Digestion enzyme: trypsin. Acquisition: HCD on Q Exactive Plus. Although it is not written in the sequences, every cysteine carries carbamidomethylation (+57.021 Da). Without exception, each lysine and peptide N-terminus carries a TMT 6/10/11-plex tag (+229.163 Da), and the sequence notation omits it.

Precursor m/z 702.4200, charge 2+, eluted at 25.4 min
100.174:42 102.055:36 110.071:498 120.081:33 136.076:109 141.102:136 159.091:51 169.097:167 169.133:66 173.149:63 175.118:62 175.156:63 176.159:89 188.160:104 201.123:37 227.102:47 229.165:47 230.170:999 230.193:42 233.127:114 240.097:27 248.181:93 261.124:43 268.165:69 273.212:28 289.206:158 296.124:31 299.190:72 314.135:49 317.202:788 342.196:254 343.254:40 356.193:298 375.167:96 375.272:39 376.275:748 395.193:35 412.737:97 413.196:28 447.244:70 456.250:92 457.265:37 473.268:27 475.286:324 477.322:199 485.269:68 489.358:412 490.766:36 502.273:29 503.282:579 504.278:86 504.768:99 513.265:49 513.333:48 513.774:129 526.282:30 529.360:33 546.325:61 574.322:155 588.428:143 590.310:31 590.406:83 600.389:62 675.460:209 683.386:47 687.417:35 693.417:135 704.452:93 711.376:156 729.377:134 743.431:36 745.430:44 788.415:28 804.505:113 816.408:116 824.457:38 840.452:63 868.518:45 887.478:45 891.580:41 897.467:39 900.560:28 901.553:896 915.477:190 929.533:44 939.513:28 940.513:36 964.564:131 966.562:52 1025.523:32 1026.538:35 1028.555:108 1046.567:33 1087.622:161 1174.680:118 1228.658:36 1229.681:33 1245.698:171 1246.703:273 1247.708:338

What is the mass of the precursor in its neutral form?
1402.825 Da = 2 × (m/z − 1.00728).

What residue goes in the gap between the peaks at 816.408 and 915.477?
The gap comes to 99.069. The residue that fits is valine (V), residue mass 99.068.

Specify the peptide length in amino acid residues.
It contains 8 residues.

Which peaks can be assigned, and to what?
230.170 = whole tag | 901.553 = y6 | 317.202 = b1 | 376.275 = y1 | 503.282 = b2 | 489.358 = y2 | 475.286 = a2 | 675.460 = y4 | 915.477 = b6 | 289.206 = a1 | 588.428 = y3 | 693.417 = parent-H2O++ | 729.377 = b4 | 816.408 = b5 | 804.505 = y5 | 1028.555 = b7 | 485.269 = b2-H2O | 159.091 = imm W | 314.135 = internal PES | 227.102 = internal PE | 887.478 = a6 | 897.467 = b6-H2O | 102.055 = imm E | 296.124 = internal PES-H2O | 788.415 = a5

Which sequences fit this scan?
SWPESVIK, probability 99%
Probable co-eluting peptide: LCAHISNIPYNITK, charge 3, m/z 701.40; its peaks: 477.322 = y2 | 574.322 = b3 | 590.406 = y3 | 704.452 = y4 | 711.376 = b4 | 964.564 = y6